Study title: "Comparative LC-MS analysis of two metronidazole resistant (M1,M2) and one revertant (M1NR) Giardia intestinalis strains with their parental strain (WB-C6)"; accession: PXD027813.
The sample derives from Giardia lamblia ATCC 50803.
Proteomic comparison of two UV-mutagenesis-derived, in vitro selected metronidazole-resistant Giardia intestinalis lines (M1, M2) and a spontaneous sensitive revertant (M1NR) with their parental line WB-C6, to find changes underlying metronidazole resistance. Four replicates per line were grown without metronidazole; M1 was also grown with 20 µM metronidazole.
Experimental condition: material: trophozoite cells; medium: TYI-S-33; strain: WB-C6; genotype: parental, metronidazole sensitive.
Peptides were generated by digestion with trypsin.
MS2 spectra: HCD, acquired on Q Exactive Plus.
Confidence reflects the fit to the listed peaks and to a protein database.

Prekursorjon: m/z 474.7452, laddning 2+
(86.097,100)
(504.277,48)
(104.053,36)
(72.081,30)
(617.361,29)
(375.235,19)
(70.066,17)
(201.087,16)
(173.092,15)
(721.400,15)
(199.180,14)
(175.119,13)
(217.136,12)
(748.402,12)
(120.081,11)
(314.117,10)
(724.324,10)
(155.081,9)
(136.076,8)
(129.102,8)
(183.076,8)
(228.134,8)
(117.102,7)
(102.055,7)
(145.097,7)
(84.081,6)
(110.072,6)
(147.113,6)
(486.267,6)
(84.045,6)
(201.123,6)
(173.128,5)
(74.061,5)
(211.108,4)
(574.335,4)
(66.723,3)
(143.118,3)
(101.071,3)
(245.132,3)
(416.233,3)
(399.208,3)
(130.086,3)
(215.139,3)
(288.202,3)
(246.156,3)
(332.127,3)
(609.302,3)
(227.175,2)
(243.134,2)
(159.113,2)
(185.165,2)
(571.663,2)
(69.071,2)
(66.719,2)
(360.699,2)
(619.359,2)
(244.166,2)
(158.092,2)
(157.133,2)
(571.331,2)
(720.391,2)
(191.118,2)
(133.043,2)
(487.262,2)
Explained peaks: 86.10 imm(L/I), 504.28 y(4), 104.05 imm(M), 617.36 y(5), 375.24 y(3), 201.09 b(2), 173.09 a(2), 175.12 y(1), 217.14 MI-CO internal, 748.40 y(6), 314.12 b(3)-H2O, 183.08 b(2)-H2O, 102.06 a(1), 486.27 y(4)-H2O, 84.05 imm(E-H2O), 201.12 SL internal, 173.13 SL-CO internal, 245.13 MI internal, 215.14 IE-CO internal, 288.20 y(2), 332.13 b(3), 243.13 IE internal, 158.09 y(1)-NH3
Match: EAMIESLR (secure)
Mods: none
Precursor mass error: +1.3 ppm
Share of listed intensity explained: 61%